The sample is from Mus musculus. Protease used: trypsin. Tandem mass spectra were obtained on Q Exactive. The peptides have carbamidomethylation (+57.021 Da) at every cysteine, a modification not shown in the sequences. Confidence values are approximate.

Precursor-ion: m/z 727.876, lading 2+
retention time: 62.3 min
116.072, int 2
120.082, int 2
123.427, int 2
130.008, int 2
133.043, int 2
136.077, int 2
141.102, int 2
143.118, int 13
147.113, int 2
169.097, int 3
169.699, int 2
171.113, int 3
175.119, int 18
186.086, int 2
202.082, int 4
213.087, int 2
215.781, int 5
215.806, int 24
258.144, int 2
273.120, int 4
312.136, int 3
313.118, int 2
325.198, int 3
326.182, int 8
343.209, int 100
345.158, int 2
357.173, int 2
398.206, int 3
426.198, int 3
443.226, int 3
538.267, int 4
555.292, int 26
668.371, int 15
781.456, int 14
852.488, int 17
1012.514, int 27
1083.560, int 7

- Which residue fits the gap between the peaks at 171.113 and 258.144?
  Subtraction gives 87.031, which matches the residue mass of serine (S) (87.032).

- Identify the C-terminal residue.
  R (arginine).

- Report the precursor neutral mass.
  The expression (m/z − 1.00728) × 2 evaluates to 1453.737 Da.

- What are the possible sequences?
  GLSNACALLPDPAR (99%)

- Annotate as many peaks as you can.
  {"133.043": "immonium C(cam)", "141.102": "PA-CO internal", "143.118": "a2", "169.097": "PA internal", "171.113": "b2", "175.119": "y1", "186.086": "NA internal", "202.082": "SN internal", "213.087": "PD internal", "258.144": "b3", "273.120": "SNA internal", "325.198": "y3-H2O", "326.182": "y3-NH3", "343.209": "y3", "345.158": "CAL internal", "426.198": "b5-NH3", "443.226": "b5", "538.267": "y5-NH3", "555.292": "y5", "668.371": "y6", "781.456": "y7", "852.488": "y8", "1012.514": "y9", "1083.560": "y10"}

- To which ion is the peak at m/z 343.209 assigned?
  m/z 343.209 is assigned as y3, that is, the last 3 residues (PAR), charge 1+.

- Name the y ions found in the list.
  y1, y3, y5, y6, y7, y8, y9 and y10.

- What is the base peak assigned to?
  The ion at m/z 343.209 is y3, corresponding to the last 3 residues (PAR), charge 1+.

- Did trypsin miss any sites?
  None.